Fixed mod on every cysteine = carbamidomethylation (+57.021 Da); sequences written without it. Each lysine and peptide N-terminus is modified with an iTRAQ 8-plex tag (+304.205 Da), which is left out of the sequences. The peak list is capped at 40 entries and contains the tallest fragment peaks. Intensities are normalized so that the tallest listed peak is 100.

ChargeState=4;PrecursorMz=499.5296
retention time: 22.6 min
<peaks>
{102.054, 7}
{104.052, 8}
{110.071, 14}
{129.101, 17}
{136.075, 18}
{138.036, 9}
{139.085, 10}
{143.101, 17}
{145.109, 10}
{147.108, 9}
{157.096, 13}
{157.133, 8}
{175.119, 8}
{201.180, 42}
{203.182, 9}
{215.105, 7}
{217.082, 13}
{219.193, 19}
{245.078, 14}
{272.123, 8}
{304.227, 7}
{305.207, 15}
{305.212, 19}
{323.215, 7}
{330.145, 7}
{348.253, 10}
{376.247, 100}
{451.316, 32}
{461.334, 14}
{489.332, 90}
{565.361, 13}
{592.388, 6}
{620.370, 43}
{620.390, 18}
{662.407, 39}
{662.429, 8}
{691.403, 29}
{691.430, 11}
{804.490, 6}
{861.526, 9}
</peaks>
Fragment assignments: y_1 +K 451.316, y_2 +N 565.361, y_3 +P 662.407, b_1 +A 376.247, b_2 +I 489.332, b_3 +M 620.370, b_4 +A 691.403, b_5 +I 804.490, a_1 348.253, a_2 461.334, int. GV-28 129.101, int. GV 157.096, int. GVD 272.123, Imm-E 102.054, Imm-M 104.052, cleaved tag 305.212
Proposed peptide: AIMAIGVDEEPNK
Estimated confidence: high, 99%
Chemical formula: C73[13C]14H147N21[15N]2O27S; Mass error: -3.7 ppm; Bond coverage: 8 of 12; Stretches of unproven order: G6-E10

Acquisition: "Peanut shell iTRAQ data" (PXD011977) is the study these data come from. Sample: Arachis hypogaea. Sample details: run type: fraction series; material: shell; extract: high-pH reversed-phase peptide fraction; itraq channels: mixed treatment conditions. Digestion of the proteins employed trypsin. The peptides were measured on TripleTOF 5600.